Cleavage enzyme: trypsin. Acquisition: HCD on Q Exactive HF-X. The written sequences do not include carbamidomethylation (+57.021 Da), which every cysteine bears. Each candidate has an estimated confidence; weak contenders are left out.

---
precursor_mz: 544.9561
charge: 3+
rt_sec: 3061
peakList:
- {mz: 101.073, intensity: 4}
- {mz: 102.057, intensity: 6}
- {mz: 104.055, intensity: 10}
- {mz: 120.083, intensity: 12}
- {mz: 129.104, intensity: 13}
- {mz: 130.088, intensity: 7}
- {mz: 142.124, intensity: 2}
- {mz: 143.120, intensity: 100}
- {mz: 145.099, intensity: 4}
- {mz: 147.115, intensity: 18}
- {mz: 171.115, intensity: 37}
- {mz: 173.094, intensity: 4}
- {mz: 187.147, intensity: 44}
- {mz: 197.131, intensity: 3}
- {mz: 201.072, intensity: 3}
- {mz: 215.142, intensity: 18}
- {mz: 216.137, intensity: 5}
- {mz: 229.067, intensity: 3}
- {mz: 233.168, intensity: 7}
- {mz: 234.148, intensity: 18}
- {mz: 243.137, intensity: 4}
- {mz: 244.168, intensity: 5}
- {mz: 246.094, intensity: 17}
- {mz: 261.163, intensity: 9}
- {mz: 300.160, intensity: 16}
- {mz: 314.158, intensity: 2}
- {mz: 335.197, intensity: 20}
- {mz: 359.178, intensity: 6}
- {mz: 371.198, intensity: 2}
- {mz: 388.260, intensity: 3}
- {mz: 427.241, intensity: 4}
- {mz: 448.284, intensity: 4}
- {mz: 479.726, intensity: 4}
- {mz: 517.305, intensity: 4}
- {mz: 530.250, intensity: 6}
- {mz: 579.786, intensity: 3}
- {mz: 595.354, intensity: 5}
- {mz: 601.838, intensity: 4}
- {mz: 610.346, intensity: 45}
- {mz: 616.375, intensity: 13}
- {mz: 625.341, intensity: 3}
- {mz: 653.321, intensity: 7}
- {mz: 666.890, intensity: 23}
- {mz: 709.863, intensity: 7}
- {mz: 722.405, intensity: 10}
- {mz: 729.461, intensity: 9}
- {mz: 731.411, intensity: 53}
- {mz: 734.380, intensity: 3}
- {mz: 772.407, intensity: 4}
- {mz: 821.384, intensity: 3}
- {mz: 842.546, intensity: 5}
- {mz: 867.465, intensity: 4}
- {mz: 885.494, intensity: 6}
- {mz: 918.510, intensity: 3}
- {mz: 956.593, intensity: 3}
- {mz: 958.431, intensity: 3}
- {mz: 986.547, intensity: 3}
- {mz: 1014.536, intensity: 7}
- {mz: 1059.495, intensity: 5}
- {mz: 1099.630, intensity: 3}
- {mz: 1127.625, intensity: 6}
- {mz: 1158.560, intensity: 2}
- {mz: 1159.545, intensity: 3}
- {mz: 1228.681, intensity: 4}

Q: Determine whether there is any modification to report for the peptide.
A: Nope.

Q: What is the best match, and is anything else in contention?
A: TIIFVTHDMDEALK
How sure: very high, 99%
Close rivals: none

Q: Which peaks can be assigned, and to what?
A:
Imm-E 102.057
Imm-M 104.055
Imm-F 120.083
y1-H2O 129.104
y1-NH3 130.088
y1 147.115
a2 187.147
b2-H2O 197.131
b2 215.142
y8^2 479.726
y9^2 530.250
y10^2 579.786
y11^2 653.321
y12^2 709.863
y7 821.384
y9 1059.495
y10 1158.560
Probable second peptide in the scan: MNLLVEAAVK [z=2] - b2 246.094, b3 359.178, y4 388.260, y5 517.305, y6 616.375, y7 729.461, y8 842.546, y9 956.593